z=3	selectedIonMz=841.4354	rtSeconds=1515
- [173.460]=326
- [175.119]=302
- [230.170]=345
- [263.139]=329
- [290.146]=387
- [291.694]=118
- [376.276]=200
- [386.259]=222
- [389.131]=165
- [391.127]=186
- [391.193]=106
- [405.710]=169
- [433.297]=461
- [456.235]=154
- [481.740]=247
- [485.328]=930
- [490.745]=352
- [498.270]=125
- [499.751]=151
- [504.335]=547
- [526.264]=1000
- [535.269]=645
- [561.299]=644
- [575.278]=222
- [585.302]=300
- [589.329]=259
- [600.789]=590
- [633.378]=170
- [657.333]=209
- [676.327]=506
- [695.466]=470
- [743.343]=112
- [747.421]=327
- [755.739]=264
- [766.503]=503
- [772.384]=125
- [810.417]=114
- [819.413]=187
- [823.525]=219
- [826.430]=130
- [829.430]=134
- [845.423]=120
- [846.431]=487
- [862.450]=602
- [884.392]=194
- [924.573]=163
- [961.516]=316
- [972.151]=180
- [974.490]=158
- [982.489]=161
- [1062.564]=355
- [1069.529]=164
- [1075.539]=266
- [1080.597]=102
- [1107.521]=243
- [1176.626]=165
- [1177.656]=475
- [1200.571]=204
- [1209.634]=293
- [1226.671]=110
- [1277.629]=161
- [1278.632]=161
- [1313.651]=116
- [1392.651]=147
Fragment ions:
376.276: y1 +K[TMT6plex]
433.297: y2 +G
504.335: y3 +A
633.378: y4 +E
747.421: y5 +N
862.450: y6 +D
961.516: y7 +V
1062.564: y8 +T
1209.634: y9 +F
498.270: b2 +[TMT6plex]-MH
585.302: b3 +S
810.417: b5 +PQ
405.710: b5++
456.235: b6++ +T
499.751: b7++ +S
1069.529: b8 +A
535.269: b8++
1200.571: b9 +M
600.789: b9++
1313.651: b10 +L
657.333: b10++
845.423: y6-NH3
490.745: b7-H2O++
526.264: b8-H2O++
772.384: b12-H2O++
230.170: whole tag
Best hit: [TMT6plex]-MHSPQTSAMLFTVDNEAGK[TMT6plex]
Conf.: confident
Mods: a TMT 6/10/11-plex tag on the N-terminus and a TMT 6/10/11-plex tag on K19; Formula: C103[13C]8H178N26[15N]2O34S2; Theoretical neutral mass: 2521.2711 Da; Explained intensity: 45%; Cleavages seen: 16 of 18; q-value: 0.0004; Taxon: Homo sapiens; Residues whose order the peaks leave open: M1-H2, P4-Q5

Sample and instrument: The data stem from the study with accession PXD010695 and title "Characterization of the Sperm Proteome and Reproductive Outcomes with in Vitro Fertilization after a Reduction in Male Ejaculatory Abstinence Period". The sample was sourced from Homo sapiens. Protease for the digest: trypsin. Acquired on Orbitrap Fusion with HCD.